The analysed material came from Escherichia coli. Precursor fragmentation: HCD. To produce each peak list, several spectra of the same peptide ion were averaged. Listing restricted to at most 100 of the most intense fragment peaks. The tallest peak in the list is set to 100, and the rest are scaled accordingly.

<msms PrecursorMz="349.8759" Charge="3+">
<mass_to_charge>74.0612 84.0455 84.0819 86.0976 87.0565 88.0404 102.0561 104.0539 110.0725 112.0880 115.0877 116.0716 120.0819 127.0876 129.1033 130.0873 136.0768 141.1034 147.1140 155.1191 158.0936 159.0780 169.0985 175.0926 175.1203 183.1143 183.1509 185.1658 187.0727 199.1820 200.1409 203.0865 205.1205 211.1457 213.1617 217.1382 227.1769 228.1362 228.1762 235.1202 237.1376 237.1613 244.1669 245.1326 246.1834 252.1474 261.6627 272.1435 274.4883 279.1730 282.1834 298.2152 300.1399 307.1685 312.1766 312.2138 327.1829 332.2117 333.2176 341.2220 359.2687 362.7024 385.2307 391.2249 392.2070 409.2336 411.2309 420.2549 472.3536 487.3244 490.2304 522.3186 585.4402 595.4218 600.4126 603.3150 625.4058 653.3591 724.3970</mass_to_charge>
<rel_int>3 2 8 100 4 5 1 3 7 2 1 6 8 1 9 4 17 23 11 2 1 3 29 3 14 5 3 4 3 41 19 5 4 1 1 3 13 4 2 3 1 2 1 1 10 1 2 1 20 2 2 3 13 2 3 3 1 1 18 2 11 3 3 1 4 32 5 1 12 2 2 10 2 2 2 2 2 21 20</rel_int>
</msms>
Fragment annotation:
m/z 175.1203: y1
m/z 312.1766: y2
m/z 409.2336: y3
m/z 205.1205: y3^2
m/z 522.3186: y4
m/z 261.6627: y4^2
m/z 653.3591: y5
m/z 327.1829: y5^2
m/z 724.3970: y6
m/z 362.7024: y6^2
m/z 411.2309: y7^2
m/z 274.4883: y7^3
m/z 227.1769: b2
m/z 158.0936: y1-17
m/z 391.2249: y3-18
m/z 392.2070: y3-17
m/z 199.1820: a2
m/z 141.1034: internal PA-28
m/z 169.0985: internal PA
m/z 175.0926: internal AM-28
m/z 183.1509: internal LP-28
m/z 203.0865: internal AM
m/z 211.1457: internal LP
m/z 217.1382: internal ML-28
m/z 235.1202: internal PH
m/z 245.1326: internal ML
m/z 282.1834: internal LPA
m/z 300.1399: internal PAM
m/z 86.0976: immonium L/I
m/z 104.0539: immonium M
m/z 110.0725: immonium H
m/z 112.0880: immonium R-17
m/z 228.1762: b2 13C
Candidate: LLPAMLPHR - confident
Formula: C48H82N14O10S; Cleavages seen: 7 of 8; Residues whose order the peaks leave open: none